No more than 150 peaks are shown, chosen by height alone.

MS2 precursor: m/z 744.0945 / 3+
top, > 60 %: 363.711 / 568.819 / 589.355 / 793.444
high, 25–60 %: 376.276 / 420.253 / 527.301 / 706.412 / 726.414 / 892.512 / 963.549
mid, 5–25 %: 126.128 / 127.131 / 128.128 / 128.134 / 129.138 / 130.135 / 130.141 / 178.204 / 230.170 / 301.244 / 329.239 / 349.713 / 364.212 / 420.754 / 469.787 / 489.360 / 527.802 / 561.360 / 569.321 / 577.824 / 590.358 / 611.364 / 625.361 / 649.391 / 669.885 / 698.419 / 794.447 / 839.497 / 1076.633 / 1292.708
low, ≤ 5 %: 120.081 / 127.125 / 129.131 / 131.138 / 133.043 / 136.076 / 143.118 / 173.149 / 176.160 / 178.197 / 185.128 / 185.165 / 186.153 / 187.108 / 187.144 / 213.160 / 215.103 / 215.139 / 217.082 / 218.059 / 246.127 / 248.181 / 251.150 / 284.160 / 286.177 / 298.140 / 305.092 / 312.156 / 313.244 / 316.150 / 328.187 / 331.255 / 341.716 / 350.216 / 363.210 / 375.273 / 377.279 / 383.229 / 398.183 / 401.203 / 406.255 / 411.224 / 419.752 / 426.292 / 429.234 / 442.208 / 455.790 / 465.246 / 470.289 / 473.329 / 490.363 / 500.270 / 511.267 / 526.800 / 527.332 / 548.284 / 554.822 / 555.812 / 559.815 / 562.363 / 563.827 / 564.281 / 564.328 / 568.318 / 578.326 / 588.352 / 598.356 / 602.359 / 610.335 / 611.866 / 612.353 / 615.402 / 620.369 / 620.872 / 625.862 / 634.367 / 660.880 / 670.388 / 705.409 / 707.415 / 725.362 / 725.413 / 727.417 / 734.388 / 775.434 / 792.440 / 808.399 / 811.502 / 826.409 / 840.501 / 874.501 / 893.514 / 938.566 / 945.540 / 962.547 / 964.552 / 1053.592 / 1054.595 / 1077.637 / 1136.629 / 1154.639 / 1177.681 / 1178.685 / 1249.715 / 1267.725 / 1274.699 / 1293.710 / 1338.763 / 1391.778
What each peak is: 376.276 -> y1 +K[+229.1629], 489.360 -> y2 +L, 649.391 -> y3 +C[+57.0215], 706.412 -> y4 +G, 793.444 -> y5 +S, 892.512 -> y6 +V, 963.549 -> y7 +A, 1076.633 -> y8 +I, 1177.681 -> y9 +T, 1292.708 -> y10 +D, 1391.778 -> y11 +V, 329.239 -> b1 +[+229.1629]-V, 426.292 -> b2 +P, 589.355 -> b3 +Y, 726.414 -> b4 +H, 363.711 -> b4^2+, 839.497 -> b5 +L, 420.253 -> b5^2+, 938.566 -> b6 +V, 469.787 -> b6^2+, 1053.592 -> b7 +D, 527.301 -> b7^2+, 1154.639 -> b8 +T, 577.824 -> b8^2+, 1267.725 -> b9 +I, 634.367 -> b9^2+, 1338.763 -> b10 +A, 669.885 -> b10^2+, 775.434 -> y5-18, 874.501 -> y6-18, 945.540 -> y7-18, 1274.699 -> y10-18, 1136.629 -> b8-18, 568.819 -> b8-18^2+, 1249.715 -> b9-18, 625.361 -> b9-18^2+, 660.880 -> b10-18^2+, 301.244 -> a1, 561.360 -> a3, 698.419 -> a4, 811.502 -> a5, 185.128 -> internal IA, 185.165 -> internal LV-28, 187.108 -> internal VS, 187.144 -> internal TI-28, 213.160 -> internal LV, 215.103 -> internal VD, 215.139 -> internal TI, 217.082 -> internal DT, 218.059 -> internal GC[+57.0215], 251.150 -> internal HL, 286.177 -> internal TIA, 298.140 -> internal VDT-18, 305.092 -> internal SGC[+57.0215], 316.150 -> internal VDT, 328.187 -> internal LVD, 350.216 -> internal HLV, 398.183 -> internal PYH, 401.203 -> internal DTIA, 429.234 -> internal LVDT, 465.246 -> internal HLVD, 511.267 -> internal PYHL, 610.335 -> internal PYHLV, 725.362 -> internal PYHLVD, 133.043 -> C(cam) immonium, 136.076 -> Y immonium, 230.170 -> intact tag, 126.128 -> reporter ion, 127.125 -> reporter ion, 127.131 -> reporter ion, 128.128 -> reporter ion, 128.134 -> reporter ion, 129.131 -> reporter ion, 129.138 -> reporter ion, 130.135 -> reporter ion, 130.141 -> reporter ion, 131.138 -> reporter ion, 364.212 -> b4^2+ M+1, 377.279 -> y1 M+1, 420.754 -> b5^2+ M+1, 470.289 -> b6^2+ M+1, 490.363 -> y2 M+1, 527.802 -> b7^2+ M+1, 562.363 -> a3 M+1, 569.321 -> b8-18^2+ M+1, 578.326 -> b8^2+ M+1, 590.358 -> b3 M+1, 625.862 -> b9-18^2+ M+1, 670.388 -> b10^2+ M+1, 707.415 -> y4 M+1, 727.417 -> b4 M+1, 794.447 -> y5 M+1, 840.501 -> b5 M+1, 893.514 -> y6 M+1, 964.552 -> y7 M+1, 1054.595 -> b7 M+1, 1077.637 -> y8 M+1, 1178.685 -> y9 M+1, 1293.710 -> y10 M+1
Shortlist:
  [+229.1629]-VPYHLVDTIAVSGC[+57.0215]LK[+229.1629]	0.99
PTMs: a TMT 6/10/11-plex tag on the N-terminus, carbamidomethylation on C14 and a TMT 6/10/11-plex tag on K16 | Calculated monoisotopic mass: 2229.2597 Da | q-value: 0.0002 | Species: Mus musculus | Neutral mass: 2229.262 Da | Residues whose order the peaks leave open: none

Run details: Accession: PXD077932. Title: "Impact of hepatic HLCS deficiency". The sample was taken from Mus musculus. Experimental condition: run type: fraction series; material: liver; genotype: Hlcs floxed; time: 24 h fasted; tmt mix: eGFP-injected control and iCre-injected Hlcs liver knockout; fraction: 12. Cleaved with trypsin. Spectra from Orbitrap Fusion Lumos, fragmentation method HCD.